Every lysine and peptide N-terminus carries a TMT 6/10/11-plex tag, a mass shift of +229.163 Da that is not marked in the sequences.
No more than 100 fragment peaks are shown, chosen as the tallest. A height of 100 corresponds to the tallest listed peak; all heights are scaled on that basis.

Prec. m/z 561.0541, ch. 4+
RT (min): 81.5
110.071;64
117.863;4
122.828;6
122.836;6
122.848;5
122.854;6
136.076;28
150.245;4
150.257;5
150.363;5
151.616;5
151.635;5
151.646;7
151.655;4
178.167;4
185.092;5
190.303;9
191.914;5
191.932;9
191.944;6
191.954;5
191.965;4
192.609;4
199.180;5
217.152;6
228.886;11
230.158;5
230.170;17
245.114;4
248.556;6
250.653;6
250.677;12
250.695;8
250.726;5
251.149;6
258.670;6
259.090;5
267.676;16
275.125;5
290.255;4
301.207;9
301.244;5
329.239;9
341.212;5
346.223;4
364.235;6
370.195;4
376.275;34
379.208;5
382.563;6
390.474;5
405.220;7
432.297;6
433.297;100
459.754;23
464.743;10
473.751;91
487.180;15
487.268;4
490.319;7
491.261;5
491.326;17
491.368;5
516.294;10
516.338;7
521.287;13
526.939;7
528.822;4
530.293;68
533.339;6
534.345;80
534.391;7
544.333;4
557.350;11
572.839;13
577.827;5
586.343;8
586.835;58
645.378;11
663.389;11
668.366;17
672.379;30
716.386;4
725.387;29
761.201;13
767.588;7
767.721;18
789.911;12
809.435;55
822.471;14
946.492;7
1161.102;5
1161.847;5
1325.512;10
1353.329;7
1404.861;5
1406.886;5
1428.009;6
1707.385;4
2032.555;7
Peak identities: 110.071 -> immonium H; 136.076 -> immonium Y; 217.152 -> y(2)^2; 230.170 -> tag ion; 251.149 -> internal HL; 258.670 -> y(3)-H2O^2; 259.090 -> internal EE; 267.676 -> y(3)^2; 275.125 -> internal HH; 301.244 -> a(1); 329.239 -> b(1); 364.235 -> internal HLI; 376.275 -> y(1); 405.220 -> b(5)^2; 433.297 -> y(2); 464.743 -> b(6)-H2O^2; 473.751 -> b(6)^2; 516.338 -> y(3)-H2O; 521.287 -> b(7)-H2O^2; 526.939 -> b(11)^3; 530.293 -> b(7)^2; 534.345 -> y(3); 557.350 -> b(3); 577.827 -> b(8)-H2O^2; 586.835 -> b(8)^2; 645.378 -> y(4)-H2O; 663.389 -> y(4); 668.366 -> b(9)^2; 672.379 -> b(4); 716.386 -> b(10)-H2O^2; 725.387 -> b(10)^2; 789.911 -> b(11)^2; 809.435 -> b(5); 946.492 -> b(6)
ID: VLDDHHLIYNEETGK, 99%
Explained intensity: 65%
Cleavages seen: 13 of 14
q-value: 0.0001
Observed mass: 2240.187 Da
Order not shown by the fragments: L2-D3

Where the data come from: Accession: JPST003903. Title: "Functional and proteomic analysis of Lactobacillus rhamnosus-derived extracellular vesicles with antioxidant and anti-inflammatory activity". The specimen is from Lacticaseibacillus rhamnosus. The sample: strain: BS-Pro-8 (KCTC 15876BP); material: bacterial vesicles (extracellular vesicles and cell-derived vesicles, pooled); method: TMT 6-plex, nano-LC C18, Orbitrap Exploris 480; tmt channels: extracellular vesicles and cell-derived vesicles. The proteins were cleaved with trypsin. Fragmentation was carried out by HCD.